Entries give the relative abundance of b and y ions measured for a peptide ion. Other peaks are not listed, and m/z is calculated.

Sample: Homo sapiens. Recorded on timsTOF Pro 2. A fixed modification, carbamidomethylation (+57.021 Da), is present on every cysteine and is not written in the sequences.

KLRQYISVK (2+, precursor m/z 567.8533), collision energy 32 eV
moz = 333.213; h = 717; annotation = y3
moz = 398.287; h = 736; annotation = b3
moz = 446.297; h = 575; annotation = y4
moz = 526.346; h = 468; annotation = b4
moz = 609.361; h = 185; annotation = y5
moz = 689.409; h = 278; annotation = b5
moz = 737.419; h = 390; annotation = y6
moz = 802.493; h = 999; annotation = b6
moz = 889.525; h = 911; annotation = b7
moz = 893.520; h = 327; annotation = y7
moz = 988.594; h = 117; annotation = b8
moz = 1006.604; h = 307; annotation = y8

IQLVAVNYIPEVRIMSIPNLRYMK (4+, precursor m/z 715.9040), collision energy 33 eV
moz = 242.150; h = 999; annotation = b2
moz = 355.234; h = 488; annotation = b3
moz = 454.302; h = 528; annotation = b4
moz = 461.252; h = 696; annotation = y7++
moz = 525.340; h = 511; annotation = b5
moz = 561.310; h = 539; annotation = y9++
moz = 624.408; h = 455; annotation = b6
moz = 683.373; h = 763; annotation = y11++
moz = 710.402; h = 404; annotation = y5
moz = 738.451; h = 286; annotation = b7
moz = 875.479; h = 331; annotation = y14++
moz = 901.514; h = 219; annotation = b8
moz = 921.497; h = 359; annotation = y7
moz = 924.005; h = 634; annotation = y15++
moz = 980.547; h = 505; annotation = y16++
moz = 1062.079; h = 679; annotation = y17++
moz = 1119.100; h = 494; annotation = y18++
moz = 1121.614; h = 359; annotation = y9
moz = 1204.153; h = 427; annotation = y20++

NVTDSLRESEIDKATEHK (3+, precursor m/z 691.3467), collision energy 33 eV
moz = 357.201; h = 637; annotation = y6++
moz = 414.714; h = 535; annotation = y7++
moz = 535.777; h = 496; annotation = y9++
moz = 579.293; h = 425; annotation = y10++
moz = 585.299; h = 157; annotation = y5
moz = 680.323; h = 586; annotation = b12++
moz = 713.394; h = 268; annotation = y6
moz = 721.865; h = 322; annotation = y12++
moz = 779.889; h = 362; annotation = b14++
moz = 821.923; h = 307; annotation = y14++
moz = 828.421; h = 393; annotation = y7
moz = 879.437; h = 354; annotation = y15++
moz = 894.934; h = 252; annotation = b16++
moz = 915.453; h = 142; annotation = b8
moz = 929.961; h = 999; annotation = y16++
moz = 941.505; h = 201; annotation = y8
moz = 963.464; h = 299; annotation = b17++
moz = 1070.548; h = 232; annotation = y9
moz = 1131.528; h = 212; annotation = b10
moz = 1244.612; h = 515; annotation = b11